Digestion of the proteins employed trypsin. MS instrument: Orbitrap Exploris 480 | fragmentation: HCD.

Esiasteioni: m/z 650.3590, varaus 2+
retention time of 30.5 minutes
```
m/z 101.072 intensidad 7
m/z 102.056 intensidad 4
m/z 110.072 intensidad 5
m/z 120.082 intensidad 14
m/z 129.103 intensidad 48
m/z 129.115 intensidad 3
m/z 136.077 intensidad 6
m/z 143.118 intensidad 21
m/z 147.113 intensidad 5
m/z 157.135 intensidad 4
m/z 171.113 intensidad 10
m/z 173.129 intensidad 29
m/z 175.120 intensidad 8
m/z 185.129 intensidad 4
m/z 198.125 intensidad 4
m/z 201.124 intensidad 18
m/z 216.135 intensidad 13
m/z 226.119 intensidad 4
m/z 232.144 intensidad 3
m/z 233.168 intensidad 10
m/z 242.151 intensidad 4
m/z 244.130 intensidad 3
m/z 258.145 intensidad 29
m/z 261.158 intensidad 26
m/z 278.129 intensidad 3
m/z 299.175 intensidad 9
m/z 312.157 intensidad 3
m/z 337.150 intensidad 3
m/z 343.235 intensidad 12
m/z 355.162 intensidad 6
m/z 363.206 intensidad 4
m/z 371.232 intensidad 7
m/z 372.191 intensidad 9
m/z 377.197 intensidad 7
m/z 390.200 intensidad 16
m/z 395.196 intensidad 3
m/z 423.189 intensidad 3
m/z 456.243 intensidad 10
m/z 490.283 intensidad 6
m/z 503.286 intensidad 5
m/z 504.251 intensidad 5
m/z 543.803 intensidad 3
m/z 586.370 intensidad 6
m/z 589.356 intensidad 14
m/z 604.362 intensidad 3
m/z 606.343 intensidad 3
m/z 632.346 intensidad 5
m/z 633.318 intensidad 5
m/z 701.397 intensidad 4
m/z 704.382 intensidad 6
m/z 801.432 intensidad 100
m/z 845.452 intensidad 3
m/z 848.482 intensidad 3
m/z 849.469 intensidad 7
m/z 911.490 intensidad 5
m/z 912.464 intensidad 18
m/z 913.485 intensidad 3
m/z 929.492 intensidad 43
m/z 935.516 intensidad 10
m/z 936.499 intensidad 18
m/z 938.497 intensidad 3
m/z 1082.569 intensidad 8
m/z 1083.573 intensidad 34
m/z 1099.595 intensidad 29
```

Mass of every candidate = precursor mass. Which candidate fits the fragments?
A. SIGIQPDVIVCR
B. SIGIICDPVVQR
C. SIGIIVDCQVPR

Candidate A. Per candidate, the matched b and y ions number 12 for A, 6 for B and 7 for C.

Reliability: 0.99
Peak identities:
175.12  y1
278.13  y2
377.20  y3
490.28  y4
589.36  y5
704.38  y6
801.43  y7
929.49  y8
1099.60  y10
201.12  b2
258.15  b3
371.23  b4
911.49  y8-H2O
912.46  y8-NH3
456.24  y8-H2O²⁺
1082.57  y10-NH3
173.13  a2
343.24  a4
143.12  internal-IG-CO
171.11  internal-IG
198.13  internal-QP-CO
226.12  internal-QP
242.15  internal-IQ
299.18  internal-GIQ
312.16  internal-PDV
101.07  immonium Q
129.12  immonium R